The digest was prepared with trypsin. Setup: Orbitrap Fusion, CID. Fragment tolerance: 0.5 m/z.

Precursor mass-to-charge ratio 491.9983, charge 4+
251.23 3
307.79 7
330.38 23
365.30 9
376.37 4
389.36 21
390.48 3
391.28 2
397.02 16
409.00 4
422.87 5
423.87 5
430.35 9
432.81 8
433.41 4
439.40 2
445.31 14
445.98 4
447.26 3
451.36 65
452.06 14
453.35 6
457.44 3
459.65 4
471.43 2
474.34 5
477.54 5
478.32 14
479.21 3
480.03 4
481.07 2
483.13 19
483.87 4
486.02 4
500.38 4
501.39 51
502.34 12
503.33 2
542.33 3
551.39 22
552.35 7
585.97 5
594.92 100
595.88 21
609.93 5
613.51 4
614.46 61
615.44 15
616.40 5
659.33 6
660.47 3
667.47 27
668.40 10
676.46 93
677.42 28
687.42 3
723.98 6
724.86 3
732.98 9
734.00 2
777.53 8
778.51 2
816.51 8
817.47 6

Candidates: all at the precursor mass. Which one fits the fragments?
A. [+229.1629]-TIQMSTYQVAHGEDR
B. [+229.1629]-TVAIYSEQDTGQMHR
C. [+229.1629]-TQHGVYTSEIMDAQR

Best fit: B
Matched ions (b and y): 2 for A, 13 for B and 8 for C.

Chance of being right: 0.99
Ions assigned:
365.30,y6++
389.36,b5++
397.02,y10+++
422.87,y7++
430.35,b2+
451.36,y11+++
501.39,b3+
502.34,b3+ M+1
551.39,y9++
594.92,y10++
614.46,b4+
615.44,b4+ M+1
667.47,y11-H2O++
676.46,y11++
732.98,y12++
777.53,b5+
778.51,b5+ M+1